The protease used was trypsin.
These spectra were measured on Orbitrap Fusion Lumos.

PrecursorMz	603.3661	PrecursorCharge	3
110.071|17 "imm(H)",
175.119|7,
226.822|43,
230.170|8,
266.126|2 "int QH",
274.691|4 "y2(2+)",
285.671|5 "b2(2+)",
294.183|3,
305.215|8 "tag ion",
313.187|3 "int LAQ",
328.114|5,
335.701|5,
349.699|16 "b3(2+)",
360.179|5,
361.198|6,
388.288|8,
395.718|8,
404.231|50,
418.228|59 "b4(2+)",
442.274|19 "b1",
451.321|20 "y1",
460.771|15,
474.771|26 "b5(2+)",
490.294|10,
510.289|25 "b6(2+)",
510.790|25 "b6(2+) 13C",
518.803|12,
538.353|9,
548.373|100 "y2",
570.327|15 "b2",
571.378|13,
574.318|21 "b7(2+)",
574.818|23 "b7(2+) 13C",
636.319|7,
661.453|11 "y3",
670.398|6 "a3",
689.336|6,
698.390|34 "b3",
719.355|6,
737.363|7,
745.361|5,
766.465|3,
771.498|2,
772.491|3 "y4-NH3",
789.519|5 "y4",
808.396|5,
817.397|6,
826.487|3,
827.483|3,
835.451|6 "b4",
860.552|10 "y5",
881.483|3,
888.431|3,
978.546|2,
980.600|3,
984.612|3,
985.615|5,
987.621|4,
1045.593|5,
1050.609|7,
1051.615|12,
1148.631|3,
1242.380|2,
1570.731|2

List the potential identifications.
[TMTpro]-HQQHLAQLPK[TMTpro] (near certain)

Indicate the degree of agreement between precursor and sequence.
theoretical_mz=603.3644; error=+2.8 ppm.

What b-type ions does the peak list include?
b1, b2, b3, b4, b5, b6 and b7.

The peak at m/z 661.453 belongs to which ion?
Peak m/z 661.453 -> y3: the last 3 residues (LPK), charge 1+.

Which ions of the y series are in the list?
y1, y2, y3, y4 and y5.